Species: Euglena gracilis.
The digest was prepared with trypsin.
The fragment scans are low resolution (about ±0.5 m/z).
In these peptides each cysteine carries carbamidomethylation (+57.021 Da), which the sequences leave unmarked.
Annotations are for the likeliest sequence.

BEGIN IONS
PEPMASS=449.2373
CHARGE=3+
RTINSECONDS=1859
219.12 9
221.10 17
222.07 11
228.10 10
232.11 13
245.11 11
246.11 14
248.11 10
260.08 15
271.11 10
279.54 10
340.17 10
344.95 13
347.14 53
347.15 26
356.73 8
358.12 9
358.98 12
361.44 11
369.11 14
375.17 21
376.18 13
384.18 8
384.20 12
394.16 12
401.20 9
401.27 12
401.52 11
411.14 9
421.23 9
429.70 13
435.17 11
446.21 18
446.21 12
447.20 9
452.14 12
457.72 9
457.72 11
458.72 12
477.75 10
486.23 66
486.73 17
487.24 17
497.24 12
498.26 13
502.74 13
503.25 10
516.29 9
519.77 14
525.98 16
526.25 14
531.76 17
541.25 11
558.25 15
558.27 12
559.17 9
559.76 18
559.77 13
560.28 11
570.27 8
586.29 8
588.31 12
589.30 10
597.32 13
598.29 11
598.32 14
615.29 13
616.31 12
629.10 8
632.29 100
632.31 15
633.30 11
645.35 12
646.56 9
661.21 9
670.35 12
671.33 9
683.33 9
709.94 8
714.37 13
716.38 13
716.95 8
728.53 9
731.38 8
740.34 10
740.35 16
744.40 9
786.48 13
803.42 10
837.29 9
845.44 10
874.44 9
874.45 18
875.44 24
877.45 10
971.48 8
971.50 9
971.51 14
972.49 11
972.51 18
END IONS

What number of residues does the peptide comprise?
10 amino acid residues.

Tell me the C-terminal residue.
Arginine (R)

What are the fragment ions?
{"232.11": "y2 +GR", "347.14": "y3 +D", "446.21": "y4 +V", "632.29": "y5 +W", "874.45": "y6 +K[GG]", "971.51": "y7 +P", "486.23": "y7^2", "559.76": "y8^2 +F", "228.10": "b2 +VQ", "375.17": "b3 +F", "714.37": "b5 +PK[GG]", "586.29": "b9^2", "358.12": "b3-NH3 or b5^2", "972.49": "y7 isotope"}

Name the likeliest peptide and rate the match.
VQFPK[GG]WVDGR
How sure: confident